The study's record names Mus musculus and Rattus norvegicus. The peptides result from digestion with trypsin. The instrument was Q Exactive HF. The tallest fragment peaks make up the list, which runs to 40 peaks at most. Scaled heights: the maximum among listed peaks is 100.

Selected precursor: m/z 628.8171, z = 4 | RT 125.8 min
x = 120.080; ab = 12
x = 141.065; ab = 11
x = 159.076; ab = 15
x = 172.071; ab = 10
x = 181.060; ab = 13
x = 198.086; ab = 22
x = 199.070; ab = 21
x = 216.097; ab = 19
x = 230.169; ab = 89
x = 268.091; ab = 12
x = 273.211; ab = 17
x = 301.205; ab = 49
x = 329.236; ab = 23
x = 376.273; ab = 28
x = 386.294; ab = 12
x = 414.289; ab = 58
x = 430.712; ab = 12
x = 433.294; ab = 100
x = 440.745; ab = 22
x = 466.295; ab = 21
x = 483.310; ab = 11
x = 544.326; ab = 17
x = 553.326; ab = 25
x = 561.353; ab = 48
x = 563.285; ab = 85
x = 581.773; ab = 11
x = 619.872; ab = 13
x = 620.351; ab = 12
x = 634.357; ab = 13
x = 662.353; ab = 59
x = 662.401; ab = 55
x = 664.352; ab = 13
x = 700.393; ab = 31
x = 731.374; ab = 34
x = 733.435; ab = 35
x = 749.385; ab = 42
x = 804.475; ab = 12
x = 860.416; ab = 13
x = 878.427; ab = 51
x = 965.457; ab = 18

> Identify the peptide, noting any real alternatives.
[+229.1629]-ALC[+45.9877]VSESQSAGAGTGNAATQGK[+229.1629]
Posterior probability: 99%

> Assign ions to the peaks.
y1	376.27
y2	433.29
y3	561.35
y4	662.40
y5	733.44
y6	804.48
b1	301.21
b2	414.29
b3	563.29
b4	662.35
b5	749.39
b6	878.43
b7	965.46
y3-NH3	544.33
b5-H2O	731.37
b6-H2O	860.42
a1	273.21
a2	386.29
a4	634.36
int. SA-H2O	141.07
int. SA	159.08
int. GN	172.07
int. SQ-H2O	198.09
int. SQ	216.10
tag ion	230.17